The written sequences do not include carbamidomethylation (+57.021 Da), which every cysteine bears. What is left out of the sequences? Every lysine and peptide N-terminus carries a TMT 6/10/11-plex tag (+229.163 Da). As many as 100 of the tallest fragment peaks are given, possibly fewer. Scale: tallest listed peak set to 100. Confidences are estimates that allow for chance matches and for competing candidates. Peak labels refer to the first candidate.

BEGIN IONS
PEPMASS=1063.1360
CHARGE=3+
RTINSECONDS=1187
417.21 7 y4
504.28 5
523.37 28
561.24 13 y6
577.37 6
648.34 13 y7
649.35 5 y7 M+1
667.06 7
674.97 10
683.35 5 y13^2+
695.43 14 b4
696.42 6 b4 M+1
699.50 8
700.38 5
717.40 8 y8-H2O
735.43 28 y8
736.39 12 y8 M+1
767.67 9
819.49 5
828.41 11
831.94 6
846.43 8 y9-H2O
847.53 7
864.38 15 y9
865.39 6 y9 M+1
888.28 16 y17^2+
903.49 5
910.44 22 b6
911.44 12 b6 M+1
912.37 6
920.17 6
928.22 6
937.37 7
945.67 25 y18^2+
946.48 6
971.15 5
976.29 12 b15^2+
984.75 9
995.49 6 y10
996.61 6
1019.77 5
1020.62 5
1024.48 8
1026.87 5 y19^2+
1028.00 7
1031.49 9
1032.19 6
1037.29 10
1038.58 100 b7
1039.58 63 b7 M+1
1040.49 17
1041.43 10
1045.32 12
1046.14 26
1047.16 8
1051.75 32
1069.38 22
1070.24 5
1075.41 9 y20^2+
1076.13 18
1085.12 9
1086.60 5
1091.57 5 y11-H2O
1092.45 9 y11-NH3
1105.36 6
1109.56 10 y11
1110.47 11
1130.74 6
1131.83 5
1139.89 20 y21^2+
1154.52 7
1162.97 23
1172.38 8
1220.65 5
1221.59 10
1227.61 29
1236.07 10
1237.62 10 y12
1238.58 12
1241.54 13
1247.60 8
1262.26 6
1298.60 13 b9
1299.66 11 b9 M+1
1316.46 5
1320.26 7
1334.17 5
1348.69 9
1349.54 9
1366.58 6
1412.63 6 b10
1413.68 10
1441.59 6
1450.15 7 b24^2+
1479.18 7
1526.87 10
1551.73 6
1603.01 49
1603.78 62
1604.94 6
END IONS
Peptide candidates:
- QSSYSQQPYNN(-nh3)QGQQQNMESSGSQGGR, weak
- QSSYSQQPYNNQ(-nh3)GQQQNMESSGSQGGR, very weak
- QSSYSQQPYN(-nh3)NQGQQQNMESSGSQGGR, very weak
- QSSYSQQPYNNQGQQ(-nh3)QNMESSGSQGGR, very weak
Observed mass: 3186.386 Da

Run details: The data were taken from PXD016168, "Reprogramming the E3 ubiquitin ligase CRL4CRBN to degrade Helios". The sample comes from Homo sapiens. Protease for the digest: trypsin. Recorded with CID fragmentation (instrument: Orbitrap Fusion Lumos). Expect fragment mass errors of up to 0.5 m/z.